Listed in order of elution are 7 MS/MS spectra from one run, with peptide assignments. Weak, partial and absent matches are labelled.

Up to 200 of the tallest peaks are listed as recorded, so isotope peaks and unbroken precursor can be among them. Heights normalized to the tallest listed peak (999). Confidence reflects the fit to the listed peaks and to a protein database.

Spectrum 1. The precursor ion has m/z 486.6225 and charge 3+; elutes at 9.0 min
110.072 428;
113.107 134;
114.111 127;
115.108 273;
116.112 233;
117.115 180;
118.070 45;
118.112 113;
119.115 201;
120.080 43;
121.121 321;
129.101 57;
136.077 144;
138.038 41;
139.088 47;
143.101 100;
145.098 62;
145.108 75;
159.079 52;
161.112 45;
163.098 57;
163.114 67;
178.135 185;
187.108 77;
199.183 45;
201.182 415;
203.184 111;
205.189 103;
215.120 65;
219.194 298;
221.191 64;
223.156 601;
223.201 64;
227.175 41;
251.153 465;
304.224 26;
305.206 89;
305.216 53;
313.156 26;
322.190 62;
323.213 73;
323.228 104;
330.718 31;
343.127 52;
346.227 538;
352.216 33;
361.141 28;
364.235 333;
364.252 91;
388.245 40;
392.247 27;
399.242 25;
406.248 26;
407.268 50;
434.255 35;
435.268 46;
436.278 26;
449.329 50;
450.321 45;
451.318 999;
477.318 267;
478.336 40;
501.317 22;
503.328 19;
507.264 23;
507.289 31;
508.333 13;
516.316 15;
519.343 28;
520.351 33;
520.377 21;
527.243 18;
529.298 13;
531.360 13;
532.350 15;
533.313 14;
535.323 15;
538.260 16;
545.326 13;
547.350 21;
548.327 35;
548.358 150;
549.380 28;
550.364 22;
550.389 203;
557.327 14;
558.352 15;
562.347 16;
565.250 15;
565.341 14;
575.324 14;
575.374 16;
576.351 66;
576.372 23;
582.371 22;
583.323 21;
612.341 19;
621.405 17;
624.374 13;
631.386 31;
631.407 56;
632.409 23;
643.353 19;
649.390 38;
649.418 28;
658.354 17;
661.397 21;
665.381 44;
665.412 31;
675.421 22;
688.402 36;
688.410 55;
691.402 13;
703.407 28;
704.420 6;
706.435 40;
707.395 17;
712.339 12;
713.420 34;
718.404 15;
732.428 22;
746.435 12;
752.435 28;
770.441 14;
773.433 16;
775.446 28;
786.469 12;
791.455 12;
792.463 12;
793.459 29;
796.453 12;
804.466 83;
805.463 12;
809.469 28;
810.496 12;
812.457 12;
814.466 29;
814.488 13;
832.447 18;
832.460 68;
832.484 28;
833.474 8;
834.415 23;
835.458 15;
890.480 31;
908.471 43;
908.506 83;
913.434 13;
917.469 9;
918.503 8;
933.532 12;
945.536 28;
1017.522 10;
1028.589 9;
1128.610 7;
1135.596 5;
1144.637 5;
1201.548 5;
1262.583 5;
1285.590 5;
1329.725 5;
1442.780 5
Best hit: HIIIATGSDVK[iTRAQ8plex]
Est. probability: 0.99
Peak labels:
m/z 110.072: imm. H
m/z 113.107: tag reporter
m/z 114.111: tag reporter
m/z 115.108: tag reporter
m/z 116.112: tag reporter
m/z 117.115: tag reporter
m/z 118.112: tag reporter
m/z 119.115: tag reporter
m/z 121.121: tag reporter
m/z 159.079: int(TG)
m/z 199.183: int(II-CO)
m/z 223.156: a2+
m/z 227.175: int(II)
m/z 251.153: b2+
m/z 305.216: tag ion
m/z 346.227: b3-H2O+
m/z 361.141: int(TGSD)
m/z 364.235: b3+
m/z 449.329: a4+
m/z 451.318: y1+
m/z 477.318: b4+
m/z 548.358: b5+
m/z 550.389: y2+
m/z 621.405: a6+
m/z 631.386: b6-H2O+
m/z 649.390: b6+
m/z 665.412: y3+
m/z 688.410: b7-H2O+
m/z 706.435: b7+
m/z 752.435: y4+
m/z 775.446: b8-H2O+
m/z 791.455: y5-H2O+
m/z 792.463: y5-H2O+ M+1
m/z 793.459: b8+
m/z 809.469: y5+
m/z 890.480: b9-H2O+
m/z 908.471: b9+

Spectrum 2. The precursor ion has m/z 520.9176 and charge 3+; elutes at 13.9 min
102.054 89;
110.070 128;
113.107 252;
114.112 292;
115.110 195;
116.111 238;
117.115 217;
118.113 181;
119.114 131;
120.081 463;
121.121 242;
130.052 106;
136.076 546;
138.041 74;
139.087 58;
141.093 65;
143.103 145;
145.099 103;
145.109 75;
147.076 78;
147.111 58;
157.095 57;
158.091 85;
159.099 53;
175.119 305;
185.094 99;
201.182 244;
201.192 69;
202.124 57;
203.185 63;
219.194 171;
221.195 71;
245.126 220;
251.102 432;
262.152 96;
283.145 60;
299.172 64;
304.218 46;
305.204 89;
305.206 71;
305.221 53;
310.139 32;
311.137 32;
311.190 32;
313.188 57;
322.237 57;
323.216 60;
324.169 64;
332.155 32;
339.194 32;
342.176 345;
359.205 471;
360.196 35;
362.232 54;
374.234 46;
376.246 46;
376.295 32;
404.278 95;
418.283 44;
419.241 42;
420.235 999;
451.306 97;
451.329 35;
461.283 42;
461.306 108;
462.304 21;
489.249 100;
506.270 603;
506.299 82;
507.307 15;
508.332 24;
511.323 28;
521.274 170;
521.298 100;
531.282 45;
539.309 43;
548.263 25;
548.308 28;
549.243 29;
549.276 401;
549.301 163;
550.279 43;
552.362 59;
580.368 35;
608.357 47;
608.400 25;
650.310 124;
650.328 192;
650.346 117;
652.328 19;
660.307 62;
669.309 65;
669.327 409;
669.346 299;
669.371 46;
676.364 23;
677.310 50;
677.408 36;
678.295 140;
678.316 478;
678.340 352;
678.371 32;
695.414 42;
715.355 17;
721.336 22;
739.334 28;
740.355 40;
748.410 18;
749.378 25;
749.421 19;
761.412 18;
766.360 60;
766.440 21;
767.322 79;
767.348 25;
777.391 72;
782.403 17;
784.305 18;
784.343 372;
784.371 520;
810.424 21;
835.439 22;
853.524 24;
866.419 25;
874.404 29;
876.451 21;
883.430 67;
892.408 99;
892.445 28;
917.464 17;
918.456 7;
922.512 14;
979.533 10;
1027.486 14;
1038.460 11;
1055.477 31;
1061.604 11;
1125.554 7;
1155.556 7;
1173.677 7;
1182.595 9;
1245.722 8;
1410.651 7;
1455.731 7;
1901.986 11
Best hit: [iTRAQ8plex]-DEEVN[Deamidated]YFPSR
Est. probability: 0.99
Peak labels:
m/z 102.054: imm. E
m/z 113.107: tag reporter
m/z 114.112: tag reporter
m/z 115.110: tag reporter
m/z 116.111: tag reporter
m/z 117.115: tag reporter
m/z 118.113: tag reporter
m/z 119.114: tag reporter
m/z 121.121: tag reporter
m/z 136.076: imm. Y
m/z 157.095: int(PS-CO)
m/z 158.091: y1-NH3+
m/z 175.119: y1+
m/z 185.094: int(PS)
m/z 245.126: y2-NH3+
m/z 262.152: y2+
m/z 283.145: int(YF-CO)
m/z 305.206: tag ion
m/z 311.137: int(YF)
m/z 332.155: int(FPS)
m/z 342.176: y3-NH3+
m/z 359.205: y3+
m/z 420.235: b1+
m/z 489.249: y4-NH3+
m/z 506.270: y4+
m/z 531.282: b2-H2O+
m/z 549.276: b2+
m/z 550.279: b2+ M+1
m/z 650.328: a3+
m/z 652.328: y5-NH3+
m/z 660.307: b3-H2O+
m/z 669.327: y5+
m/z 678.316: b3+
m/z 766.360: y6-H2O+
m/z 767.348: y6-NH3+
m/z 777.391: b4+
m/z 784.371: y6+
m/z 866.419: y7-NH3+
m/z 874.404: b5-H2O+
m/z 883.430: y7+
m/z 892.408: b5+
m/z 1027.486: a6+
m/z 1038.460: b6-NH3+
m/z 1055.477: b6+

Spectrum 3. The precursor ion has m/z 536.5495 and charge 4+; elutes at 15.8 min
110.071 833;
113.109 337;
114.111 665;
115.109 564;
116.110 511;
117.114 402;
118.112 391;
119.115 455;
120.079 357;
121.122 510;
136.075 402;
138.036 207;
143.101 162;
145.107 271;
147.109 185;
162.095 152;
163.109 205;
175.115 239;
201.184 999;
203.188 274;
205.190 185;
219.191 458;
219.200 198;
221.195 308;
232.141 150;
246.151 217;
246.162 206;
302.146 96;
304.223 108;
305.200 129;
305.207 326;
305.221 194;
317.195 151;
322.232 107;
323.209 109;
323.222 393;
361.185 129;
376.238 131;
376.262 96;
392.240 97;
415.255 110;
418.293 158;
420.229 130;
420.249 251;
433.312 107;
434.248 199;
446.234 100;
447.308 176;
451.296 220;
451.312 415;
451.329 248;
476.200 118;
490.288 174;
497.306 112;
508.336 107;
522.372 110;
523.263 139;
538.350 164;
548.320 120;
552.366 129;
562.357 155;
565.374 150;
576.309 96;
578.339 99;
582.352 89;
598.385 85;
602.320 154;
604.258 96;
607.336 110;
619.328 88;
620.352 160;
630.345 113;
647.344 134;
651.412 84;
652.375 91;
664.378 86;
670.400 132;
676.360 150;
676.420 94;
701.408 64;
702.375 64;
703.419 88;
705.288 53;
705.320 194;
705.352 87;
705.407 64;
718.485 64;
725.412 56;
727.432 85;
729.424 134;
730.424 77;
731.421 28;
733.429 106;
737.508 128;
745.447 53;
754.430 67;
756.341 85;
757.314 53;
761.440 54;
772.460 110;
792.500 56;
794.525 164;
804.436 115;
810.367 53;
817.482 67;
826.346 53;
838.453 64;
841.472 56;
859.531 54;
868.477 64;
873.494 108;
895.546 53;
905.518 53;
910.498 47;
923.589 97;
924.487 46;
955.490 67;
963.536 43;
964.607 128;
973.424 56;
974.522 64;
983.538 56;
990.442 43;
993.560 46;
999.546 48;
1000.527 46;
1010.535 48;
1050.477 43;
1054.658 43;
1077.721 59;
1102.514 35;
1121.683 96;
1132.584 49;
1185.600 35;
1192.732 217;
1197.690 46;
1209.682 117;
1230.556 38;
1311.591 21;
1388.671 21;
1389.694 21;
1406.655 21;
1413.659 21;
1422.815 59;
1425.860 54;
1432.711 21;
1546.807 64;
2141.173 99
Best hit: [iTRAQ8plex]-K[iTRAQ8plex]GVAIN[Deamidated]FVTQDDAR
Est. probability: 0.75
Also possible: [iTRAQ8plex]-K[iTRAQ8plex]GVAINFVTQDDAR via the M+1 peak, 0.10; none of these, 0.15
Deamidation and a 13C precursor both add about 1 Da.
Peak labels (top candidate):
m/z 113.109: tag reporter
m/z 114.111: tag reporter
m/z 115.109: tag reporter
m/z 116.110: tag reporter
m/z 117.114: tag reporter
m/z 118.112: tag reporter
m/z 119.115: tag reporter
m/z 121.122: tag reporter
m/z 175.115: y1+
m/z 246.151: y2+
m/z 305.207: tag ion
m/z 361.185: y3+
m/z 447.308: b3++
m/z 476.200: y4+
m/z 604.258: y5+
m/z 670.400: b7++
m/z 705.320: y6+
m/z 737.508: b1+
m/z 761.440: b9-H2O++
m/z 794.525: b2+
m/z 964.607: b4+
m/z 1077.721: b5+
m/z 1192.732: b6+
m/z 1388.671: y13-H2O+
m/z 1389.694: y13-H2O+ M+1
m/z 1406.655: y13+

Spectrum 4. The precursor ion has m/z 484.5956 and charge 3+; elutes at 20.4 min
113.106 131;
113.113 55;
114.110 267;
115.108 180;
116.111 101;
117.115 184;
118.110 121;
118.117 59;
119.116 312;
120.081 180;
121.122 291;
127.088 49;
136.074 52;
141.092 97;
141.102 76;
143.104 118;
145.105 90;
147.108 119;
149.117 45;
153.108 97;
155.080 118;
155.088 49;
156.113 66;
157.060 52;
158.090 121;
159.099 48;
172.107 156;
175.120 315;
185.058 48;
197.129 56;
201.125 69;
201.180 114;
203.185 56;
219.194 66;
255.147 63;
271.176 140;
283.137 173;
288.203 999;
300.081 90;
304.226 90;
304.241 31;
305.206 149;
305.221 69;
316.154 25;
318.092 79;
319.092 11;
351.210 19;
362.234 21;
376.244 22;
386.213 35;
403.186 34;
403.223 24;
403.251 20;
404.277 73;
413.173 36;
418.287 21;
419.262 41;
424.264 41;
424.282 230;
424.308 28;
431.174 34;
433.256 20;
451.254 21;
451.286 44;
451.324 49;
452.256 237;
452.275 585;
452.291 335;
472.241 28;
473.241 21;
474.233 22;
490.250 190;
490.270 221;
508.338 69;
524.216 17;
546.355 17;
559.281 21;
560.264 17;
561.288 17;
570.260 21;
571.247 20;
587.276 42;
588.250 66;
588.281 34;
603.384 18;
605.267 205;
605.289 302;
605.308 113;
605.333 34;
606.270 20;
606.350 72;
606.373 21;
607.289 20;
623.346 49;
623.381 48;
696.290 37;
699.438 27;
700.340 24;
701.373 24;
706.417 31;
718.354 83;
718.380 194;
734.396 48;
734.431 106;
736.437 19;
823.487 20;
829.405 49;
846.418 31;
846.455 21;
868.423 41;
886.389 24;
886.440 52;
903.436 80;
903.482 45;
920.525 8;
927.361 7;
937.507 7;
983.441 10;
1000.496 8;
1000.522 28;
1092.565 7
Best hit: [iTRAQ8plex]-FPGQLN[Deamidated]SDLR
Est. probability: 0.99
Peak labels:
m/z 113.106: tag reporter
m/z 113.113: tag reporter
m/z 114.110: tag reporter
m/z 115.108: tag reporter
m/z 116.111: tag reporter
m/z 117.115: tag reporter
m/z 118.110: tag reporter
m/z 118.117: tag reporter
m/z 119.116: tag reporter
m/z 121.122: tag reporter
m/z 127.088: int(PG-CO)
m/z 155.080: int(PG)
m/z 158.090: y1-NH3+
m/z 175.120: y1+
m/z 271.176: y2-NH3+
m/z 283.137: int(PGQ)
m/z 288.203: y2+
m/z 300.081: int(N[Deamidated]SD-H2O)
m/z 316.154: int(LN[Deamidated]S)
m/z 318.092: int(N[Deamidated]SD)
m/z 319.092: int(N[Deamidated]SD) M+1
m/z 386.213: y3-NH3+
m/z 403.223: y3+
m/z 424.282: a1+
m/z 431.174: int(LN[Deamidated]SD)
m/z 452.275: b1+
m/z 472.241: y4-H2O+
m/z 490.270: y4+
m/z 587.276: y5-H2O+
m/z 588.250: y5-NH3+
m/z 605.289: y5+
m/z 606.350: b3+
m/z 700.340: y6-H2O+
m/z 701.373: y6-NH3+
m/z 706.417: a4+
m/z 718.380: y6+
m/z 734.431: b4+
m/z 829.405: y7-NH3+
m/z 846.418: y7+
m/z 886.440: y8-NH3+
m/z 903.436: y8+
m/z 983.441: y9-NH3+
m/z 1000.522: y9+

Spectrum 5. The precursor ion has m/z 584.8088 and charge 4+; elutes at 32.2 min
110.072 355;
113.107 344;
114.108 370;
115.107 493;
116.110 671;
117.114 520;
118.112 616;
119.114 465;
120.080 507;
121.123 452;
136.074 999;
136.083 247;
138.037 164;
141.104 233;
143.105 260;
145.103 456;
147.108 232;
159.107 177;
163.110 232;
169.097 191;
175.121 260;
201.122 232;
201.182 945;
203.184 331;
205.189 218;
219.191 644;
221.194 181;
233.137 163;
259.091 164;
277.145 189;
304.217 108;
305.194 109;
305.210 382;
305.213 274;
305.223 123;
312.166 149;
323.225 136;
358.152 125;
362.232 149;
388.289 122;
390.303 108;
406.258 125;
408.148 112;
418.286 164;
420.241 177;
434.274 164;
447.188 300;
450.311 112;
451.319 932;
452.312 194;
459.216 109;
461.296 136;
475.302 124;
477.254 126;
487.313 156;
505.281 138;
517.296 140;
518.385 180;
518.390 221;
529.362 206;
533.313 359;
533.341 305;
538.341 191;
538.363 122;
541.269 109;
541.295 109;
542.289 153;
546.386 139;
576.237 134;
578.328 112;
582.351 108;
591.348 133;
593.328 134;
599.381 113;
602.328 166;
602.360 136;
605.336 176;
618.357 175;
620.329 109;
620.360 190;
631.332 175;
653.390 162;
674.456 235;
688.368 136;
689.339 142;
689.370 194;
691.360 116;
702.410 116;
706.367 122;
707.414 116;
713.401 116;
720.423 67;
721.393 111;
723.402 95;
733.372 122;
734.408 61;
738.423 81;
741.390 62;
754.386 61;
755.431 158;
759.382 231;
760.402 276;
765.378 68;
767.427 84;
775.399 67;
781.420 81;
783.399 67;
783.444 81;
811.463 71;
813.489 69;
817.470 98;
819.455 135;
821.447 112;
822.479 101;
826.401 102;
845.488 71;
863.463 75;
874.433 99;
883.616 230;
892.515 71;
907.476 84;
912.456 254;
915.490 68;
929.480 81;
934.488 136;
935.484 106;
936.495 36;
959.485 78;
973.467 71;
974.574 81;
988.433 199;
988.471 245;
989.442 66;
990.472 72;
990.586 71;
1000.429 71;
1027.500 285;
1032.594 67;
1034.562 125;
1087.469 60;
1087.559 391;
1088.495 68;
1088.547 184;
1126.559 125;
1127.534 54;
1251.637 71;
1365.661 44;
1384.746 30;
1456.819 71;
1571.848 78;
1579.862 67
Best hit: K[iTRAQ8plex]LAGLADLYVNDAFGTAHR
Est. probability: 0.75
Also possible: none of these, 0.25
Peak labels:
m/z 110.072: imm. H
m/z 113.107: tag reporter
m/z 114.108: tag reporter
m/z 115.107: tag reporter
m/z 116.110: tag reporter
m/z 117.114: tag reporter
m/z 118.112: tag reporter
m/z 119.114: tag reporter
m/z 121.123: tag reporter
m/z 136.074: imm. Y
m/z 175.121: y1+
m/z 305.213: tag ion
m/z 312.166: y2+
m/z 487.313: b7++
m/z 518.390: a2+
m/z 529.362: b2-NH3+
m/z 541.295: y5+
m/z 546.386: b2+
m/z 674.456: b4+
m/z 688.368: y6+
m/z 721.393: b18+++
m/z 723.402: b11-NH3++
m/z 741.390: y7-H2O+
m/z 759.382: y7+
m/z 775.399: y14++
m/z 874.433: y8+
m/z 988.471: y9+
m/z 1087.559: y10+
m/z 1088.547: y10+ M+1

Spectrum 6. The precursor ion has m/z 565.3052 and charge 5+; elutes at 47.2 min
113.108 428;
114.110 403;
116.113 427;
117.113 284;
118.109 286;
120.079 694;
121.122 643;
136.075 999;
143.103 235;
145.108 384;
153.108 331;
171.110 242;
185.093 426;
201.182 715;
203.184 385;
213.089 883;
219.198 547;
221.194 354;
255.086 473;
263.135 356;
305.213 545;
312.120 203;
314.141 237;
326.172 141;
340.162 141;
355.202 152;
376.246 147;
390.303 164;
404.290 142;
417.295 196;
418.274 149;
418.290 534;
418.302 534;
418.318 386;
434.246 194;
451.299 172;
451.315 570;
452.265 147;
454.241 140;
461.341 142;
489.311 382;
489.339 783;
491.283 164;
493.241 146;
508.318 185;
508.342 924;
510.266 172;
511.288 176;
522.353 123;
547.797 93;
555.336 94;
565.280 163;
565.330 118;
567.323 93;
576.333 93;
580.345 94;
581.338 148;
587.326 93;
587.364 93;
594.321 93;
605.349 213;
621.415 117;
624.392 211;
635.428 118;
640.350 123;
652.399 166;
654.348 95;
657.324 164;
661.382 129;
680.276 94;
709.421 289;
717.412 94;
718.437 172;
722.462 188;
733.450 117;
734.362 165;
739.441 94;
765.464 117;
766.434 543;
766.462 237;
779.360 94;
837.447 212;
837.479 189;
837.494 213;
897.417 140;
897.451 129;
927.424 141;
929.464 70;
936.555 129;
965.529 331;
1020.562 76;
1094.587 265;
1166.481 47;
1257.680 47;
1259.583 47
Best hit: [iTRAQ8plex]-LAYGGAQEYFGIVPDLTTLGK[iTRAQ8plex] via the M+1 peak
Est. probability: 0.99
Peak labels:
m/z 113.108: tag reporter
m/z 114.110: tag reporter
m/z 116.113: tag reporter
m/z 117.113: tag reporter
m/z 118.109: tag reporter
m/z 121.122: tag reporter
m/z 136.075: imm. Y
m/z 305.213: tag ion
m/z 326.172: int(PDL)
m/z 390.303: a1+
m/z 418.302: b1+
m/z 451.315: y1+
m/z 461.341: a2+
m/z 489.339: b2+
m/z 508.342: y2+
m/z 621.415: y3+
m/z 624.392: y9++
m/z 652.399: b3+
m/z 709.421: b4+
m/z 722.462: y4+
m/z 766.434: b5+
m/z 837.479: b6+
m/z 965.529: b7+
m/z 1094.587: b8+
m/z 1257.680: b9+

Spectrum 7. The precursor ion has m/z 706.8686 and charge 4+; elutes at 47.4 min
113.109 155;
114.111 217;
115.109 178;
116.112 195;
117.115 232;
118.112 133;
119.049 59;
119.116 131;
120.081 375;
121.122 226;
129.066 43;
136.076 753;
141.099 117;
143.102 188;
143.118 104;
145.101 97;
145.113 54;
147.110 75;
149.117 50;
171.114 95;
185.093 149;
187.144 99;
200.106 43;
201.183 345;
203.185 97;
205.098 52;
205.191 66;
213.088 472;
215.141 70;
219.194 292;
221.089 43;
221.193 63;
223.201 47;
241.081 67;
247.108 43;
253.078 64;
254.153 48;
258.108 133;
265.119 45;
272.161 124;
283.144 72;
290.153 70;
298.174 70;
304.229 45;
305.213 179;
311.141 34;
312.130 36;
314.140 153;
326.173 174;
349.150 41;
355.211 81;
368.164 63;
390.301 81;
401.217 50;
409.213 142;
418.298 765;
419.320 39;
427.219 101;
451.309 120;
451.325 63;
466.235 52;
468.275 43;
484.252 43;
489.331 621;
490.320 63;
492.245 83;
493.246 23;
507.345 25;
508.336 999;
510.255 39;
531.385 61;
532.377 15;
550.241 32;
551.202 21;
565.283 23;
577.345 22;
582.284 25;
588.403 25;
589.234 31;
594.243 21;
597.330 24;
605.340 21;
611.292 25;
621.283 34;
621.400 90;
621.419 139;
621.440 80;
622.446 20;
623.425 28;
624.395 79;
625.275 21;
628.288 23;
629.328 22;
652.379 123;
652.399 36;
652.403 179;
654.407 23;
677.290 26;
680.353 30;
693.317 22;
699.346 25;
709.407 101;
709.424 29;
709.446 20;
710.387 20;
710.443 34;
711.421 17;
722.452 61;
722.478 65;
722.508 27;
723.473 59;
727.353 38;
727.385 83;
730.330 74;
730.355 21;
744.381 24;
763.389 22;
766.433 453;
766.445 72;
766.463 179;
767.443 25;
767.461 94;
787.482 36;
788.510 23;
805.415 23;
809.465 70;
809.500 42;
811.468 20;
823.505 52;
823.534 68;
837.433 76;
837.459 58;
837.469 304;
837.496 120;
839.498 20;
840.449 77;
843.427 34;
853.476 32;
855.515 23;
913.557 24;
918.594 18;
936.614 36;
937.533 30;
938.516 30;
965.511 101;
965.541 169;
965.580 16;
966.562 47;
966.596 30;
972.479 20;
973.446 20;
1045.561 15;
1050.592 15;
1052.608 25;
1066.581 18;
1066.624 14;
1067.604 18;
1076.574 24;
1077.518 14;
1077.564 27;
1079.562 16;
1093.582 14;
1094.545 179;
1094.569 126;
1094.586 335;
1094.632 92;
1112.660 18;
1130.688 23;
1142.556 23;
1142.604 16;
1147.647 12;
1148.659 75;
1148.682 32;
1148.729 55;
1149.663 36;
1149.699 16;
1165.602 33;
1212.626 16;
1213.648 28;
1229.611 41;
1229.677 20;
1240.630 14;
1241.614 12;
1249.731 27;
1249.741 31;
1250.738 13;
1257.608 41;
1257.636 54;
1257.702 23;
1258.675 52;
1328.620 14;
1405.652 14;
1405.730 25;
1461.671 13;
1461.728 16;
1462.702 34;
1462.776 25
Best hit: [iTRAQ8plex]-LAYGGAQEYFGITPDLTTLGK[iTRAQ8plex] via the M+1 peak
Est. probability: 0.85
Also possible: none of these, 0.15
Peak labels:
m/z 113.109: tag reporter
m/z 114.111: tag reporter
m/z 115.109: tag reporter
m/z 116.112: tag reporter
m/z 117.115: tag reporter
m/z 118.112: tag reporter
m/z 119.116: tag reporter
m/z 121.122: tag reporter
m/z 136.076: imm. Y
m/z 254.153: int(GIT-H2O)
m/z 272.161: int(GIT)
m/z 305.213: tag ion
m/z 314.140: int(TPD)
m/z 326.173: int(PDL)
m/z 349.150: int(AYGG)
m/z 368.164: int(YFG)
m/z 390.301: a1+
m/z 418.298: b1+
m/z 427.219: int(ITPD)
m/z 451.325: y1+
m/z 489.331: b2+
m/z 508.336: y2+
m/z 621.419: y3+
m/z 624.395: a3+
m/z 652.399: b3+
m/z 709.407: b4+
m/z 710.443: y11++
m/z 722.478: y4+
m/z 723.473: y4+ M+1
m/z 766.445: b5+
m/z 767.443: b5+ M+1
m/z 767.461: b5+ M+1
m/z 823.505: y5+
m/z 837.469: b6+
m/z 918.594: y6-H2O+
m/z 936.614: y6+
m/z 937.533: a7+
m/z 965.541: b7+
m/z 1066.581: a8+
m/z 1076.574: b8-H2O+
m/z 1077.564: b8-NH3+
m/z 1094.586: b8+
m/z 1130.688: y8-H2O+
m/z 1148.659: y8+
m/z 1149.663: y8+ M+1
m/z 1240.630: b9-NH3+
m/z 1241.614: b9-NH3+ M+1
m/z 1249.731: y9+
m/z 1250.738: y9+ M+1
m/z 1257.636: b9+
m/z 1461.728: b11+

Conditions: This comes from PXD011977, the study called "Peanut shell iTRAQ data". Organism(s): Arachis hypogaea. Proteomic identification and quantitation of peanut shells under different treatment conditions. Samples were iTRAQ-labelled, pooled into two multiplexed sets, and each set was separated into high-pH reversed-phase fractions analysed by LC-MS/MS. Sample details: run type: fraction series; material: shell; extract: high-pH reversed-phase peptide fraction; itraq channels: mixed treatment conditions. The enzyme used for digestion was trypsin. Spectrometer: TripleTOF 5600.